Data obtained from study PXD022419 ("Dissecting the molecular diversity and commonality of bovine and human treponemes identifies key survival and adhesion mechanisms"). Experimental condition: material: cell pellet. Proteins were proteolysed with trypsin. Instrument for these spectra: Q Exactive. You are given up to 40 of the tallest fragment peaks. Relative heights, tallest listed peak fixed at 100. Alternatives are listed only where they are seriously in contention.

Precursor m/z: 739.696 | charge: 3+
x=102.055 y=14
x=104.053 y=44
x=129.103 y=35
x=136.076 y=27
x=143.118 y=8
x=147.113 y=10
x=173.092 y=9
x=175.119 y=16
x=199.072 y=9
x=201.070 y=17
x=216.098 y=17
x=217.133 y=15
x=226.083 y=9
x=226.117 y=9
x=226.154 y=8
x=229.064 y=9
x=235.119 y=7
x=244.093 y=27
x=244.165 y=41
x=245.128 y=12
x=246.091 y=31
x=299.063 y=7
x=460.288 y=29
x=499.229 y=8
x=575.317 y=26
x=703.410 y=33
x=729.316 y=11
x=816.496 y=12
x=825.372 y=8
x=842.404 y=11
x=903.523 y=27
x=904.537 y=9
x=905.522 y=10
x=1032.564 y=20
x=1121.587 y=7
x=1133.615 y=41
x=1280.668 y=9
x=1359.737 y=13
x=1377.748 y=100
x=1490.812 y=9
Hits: {"MNYTAVDMGIESPHQVTVPK": "good, 90%"}
Modified residues: none
Calculated mass: 2216.0606 Da
Share of listed intensity explained: 31%
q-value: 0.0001
Protein: Pyruvate:ferredoxin (Flavodoxin) oxidoreductase (nifJ, A0AAE6IUL6)
Position in protein: 599-618
Annotated peaks:
x=102.055 y=14 "E immonium"
x=104.053 y=44 "M immonium"
x=129.103 y=35 "y1-H2O"
x=136.076 y=27 "Y immonium"
x=143.118 y=8 "unknown"
x=147.113 y=10 "y1"
x=173.092 y=9 "unknown"
x=175.119 y=16 "unknown"
x=199.072 y=9 "unknown"
x=201.070 y=17 "unknown"
x=216.098 y=17 "unknown"
x=217.133 y=15 "unknown"
x=226.083 y=9 "unknown"
x=226.117 y=9 "unknown"
x=226.154 y=8 "y2-H2O"
x=229.064 y=9 "b2-NH3"
x=235.119 y=7 "unknown"
x=244.093 y=27 "unknown"
x=244.165 y=41 "y2"
x=245.128 y=12 "unknown"
x=246.091 y=31 "b2"
x=299.063 y=7 "unknown"
x=460.288 y=29 "unknown"
x=499.229 y=8 "unknown"
x=575.317 y=26 "unknown"
x=703.410 y=33 "unknown"
x=729.316 y=11 "unknown"
x=816.496 y=12 "unknown"
x=825.372 y=8 "unknown"
x=842.404 y=11 "unknown"
x=903.523 y=27 "unknown"
x=904.537 y=9 "unknown"
x=905.522 y=10 "y8"
x=1032.564 y=20 "unknown"
x=1121.587 y=7 "y10"
x=1133.615 y=41 "unknown"
x=1280.668 y=9 "unknown"
x=1359.737 y=13 "unknown"
x=1377.748 y=100 "unknown"
x=1490.812 y=9 "unknown"
Likely co-fragmented peptide: NENKNELPFTESLKDTIAR, charge 3, m/z 740.39; its peaks: y1 (175.119), b2 (244.093), y4 (460.288), y5 (575.317), y6 (703.410), b6 (729.316), y7 (816.496), b7 (842.404), y8 (903.523), y9 (1032.564), y10 (1133.615), y13 (1490.812)